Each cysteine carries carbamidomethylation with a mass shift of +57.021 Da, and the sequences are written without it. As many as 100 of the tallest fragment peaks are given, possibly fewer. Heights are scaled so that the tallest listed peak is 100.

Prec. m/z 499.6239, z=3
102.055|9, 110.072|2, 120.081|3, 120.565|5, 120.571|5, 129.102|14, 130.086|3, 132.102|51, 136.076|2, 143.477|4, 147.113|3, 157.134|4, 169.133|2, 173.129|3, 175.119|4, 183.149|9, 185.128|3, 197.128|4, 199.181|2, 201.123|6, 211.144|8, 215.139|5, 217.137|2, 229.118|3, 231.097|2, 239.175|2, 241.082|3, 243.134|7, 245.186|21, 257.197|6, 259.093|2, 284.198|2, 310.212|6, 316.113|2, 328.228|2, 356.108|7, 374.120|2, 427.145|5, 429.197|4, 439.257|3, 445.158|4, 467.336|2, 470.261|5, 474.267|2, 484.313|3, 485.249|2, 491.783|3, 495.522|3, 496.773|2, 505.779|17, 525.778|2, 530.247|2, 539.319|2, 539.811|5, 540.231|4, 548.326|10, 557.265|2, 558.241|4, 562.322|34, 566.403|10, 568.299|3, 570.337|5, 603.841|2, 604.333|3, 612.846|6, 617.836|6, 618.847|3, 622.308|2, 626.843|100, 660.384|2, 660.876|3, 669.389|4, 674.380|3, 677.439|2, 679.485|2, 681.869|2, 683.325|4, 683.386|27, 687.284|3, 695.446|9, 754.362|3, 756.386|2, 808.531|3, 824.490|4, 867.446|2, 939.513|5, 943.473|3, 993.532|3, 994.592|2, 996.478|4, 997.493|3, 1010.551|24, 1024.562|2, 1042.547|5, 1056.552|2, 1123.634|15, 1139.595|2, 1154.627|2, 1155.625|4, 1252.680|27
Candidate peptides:
#1 KKPLVEEDALEIL, near certain, 99%
Elemental formula: C68H117N15O22
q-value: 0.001
Protein match: Condensin complex subunit capg-1 (capg-1, G5EFJ4)
Residues: 1101-1113
Residues the ladder does not order: P3-L4
Ions assigned:
| m/z | ion |
|---|---|
| 626.84 | b11^2 |
| 132.10 | y1 |
| 562.32 | b10^2 |
| 1252.68 | b11 |
| 683.39 | b12^2 |
| 1010.55 | b9 |
| 245.19 | y2 |
| 505.78 | b9^2 |
| 1123.63 | b10 |
| 129.10 | b2^2 |
| 566.40 | b5 |
| 102.06 | imm E |
| 183.15 | int(PL-28) |
| 695.45 | b6 |
| 211.14 | int(PL) |
| 243.13 | int(LE) |
| 356.11 | int(EED-18) |
| 617.84 | b11-18^2 |
| 257.20 | b2 |
| 310.21 | int(PLV) |
| 201.12 | int(VE-28) |
| 215.14 | int(LE-28) |
| 939.51 | b8 |
| 470.26 | b8^2 |
| 824.49 | b7 |
| 445.16 | int(EEDA) |
| 429.20 | int(EDAL) |
| 157.13 | int(AL-28) |
| 683.33 | int(PLVEED) |
| 241.08 | int(EE-18) |
| 229.12 | int(VE) |
| 439.26 | int(PLVE) |
| 185.13 | int(AL) |
| 674.38 | b12-18^2 |
| 993.53 | b9-17 |
| 568.30 | int(PLVEE) |
| 677.44 | b6-18 |
| 231.10 | int(EE-28) |
| 259.09 | int(EE) |
| 467.34 | b4 |
| 316.11 | int(EDA) |
| 374.12 | int(EED) |
| 496.77 | b9-18^2 |

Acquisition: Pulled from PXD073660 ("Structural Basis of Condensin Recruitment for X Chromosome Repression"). The sample originates from Caenorhabditis elegans. The study asks how the C. elegans dosage compensation condensin IDC is recruited to the X chromosomes and identifies SDC-3 as an adaptor binding the DPY-27 elbow. Purified recombinant condensin IDC subcomplexes and SDC-3 fragments were cross-linked with BS3 and analysed by cross-linking mass spectrometry to support cryo-EM structural modelling. Conditions of this sample: treatment: BS3 cross-linking; dose: 0.5 mM BS3; extract: in-gel trypsin digest of cross-linked bands. Proteolytic enzyme: trypsin. Spectrometer: Orbitrap Ascend.